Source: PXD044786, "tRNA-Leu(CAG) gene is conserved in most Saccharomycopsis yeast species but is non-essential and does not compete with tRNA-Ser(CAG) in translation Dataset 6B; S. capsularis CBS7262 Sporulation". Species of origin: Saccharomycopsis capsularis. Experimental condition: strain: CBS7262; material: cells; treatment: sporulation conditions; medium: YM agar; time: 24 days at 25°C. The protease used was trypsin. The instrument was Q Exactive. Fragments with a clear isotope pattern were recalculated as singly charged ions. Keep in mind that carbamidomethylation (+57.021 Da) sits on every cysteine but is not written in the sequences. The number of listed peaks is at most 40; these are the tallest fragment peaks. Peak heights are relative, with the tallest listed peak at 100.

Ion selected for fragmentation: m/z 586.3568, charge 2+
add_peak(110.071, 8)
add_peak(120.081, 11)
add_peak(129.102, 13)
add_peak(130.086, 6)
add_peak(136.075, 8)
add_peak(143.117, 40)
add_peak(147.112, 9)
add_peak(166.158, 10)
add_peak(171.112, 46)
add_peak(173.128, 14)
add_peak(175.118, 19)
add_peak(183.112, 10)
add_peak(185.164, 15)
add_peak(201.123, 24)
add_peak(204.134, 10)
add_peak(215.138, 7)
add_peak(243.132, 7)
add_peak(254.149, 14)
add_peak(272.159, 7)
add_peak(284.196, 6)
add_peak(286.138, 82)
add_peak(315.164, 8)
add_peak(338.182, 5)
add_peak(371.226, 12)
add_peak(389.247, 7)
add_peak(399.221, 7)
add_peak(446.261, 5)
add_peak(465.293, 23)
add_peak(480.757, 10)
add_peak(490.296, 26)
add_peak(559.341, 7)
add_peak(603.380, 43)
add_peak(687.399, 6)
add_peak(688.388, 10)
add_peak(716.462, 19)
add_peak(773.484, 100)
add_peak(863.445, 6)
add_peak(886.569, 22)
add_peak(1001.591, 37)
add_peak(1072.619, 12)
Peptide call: VADLGLITTIR
Est. probability: 0.99
Also possible: none in contention
Modifications: none
Formula: C52H94N14O16
Monoisotopic mass: 1170.6972 Da
Precursor mass error: +1.6 ppm
Explained intensity: 65%
Backbone bonds with an ion: 8 of 10
Protein: Trehalose-phosphatase (DASC09_004210, A0AAV5QEC4)
Location: 429-439
Measured neutral mass: 1170.699 Da
Residues the ladder does not order: V1-A2, T9-I10
Peaks accounted for: 143.117 -> a2, 171.112 -> b2, 175.118 -> y1, 215.138 -> internal IT, 284.196 -> internal LGL, 286.138 -> b3, 371.226 -> a4, 389.247 -> y3, 399.221 -> b4, 490.296 -> y4, 603.380 -> y5, 716.462 -> y6, 773.484 -> y7, 886.569 -> y8, 1001.591 -> y9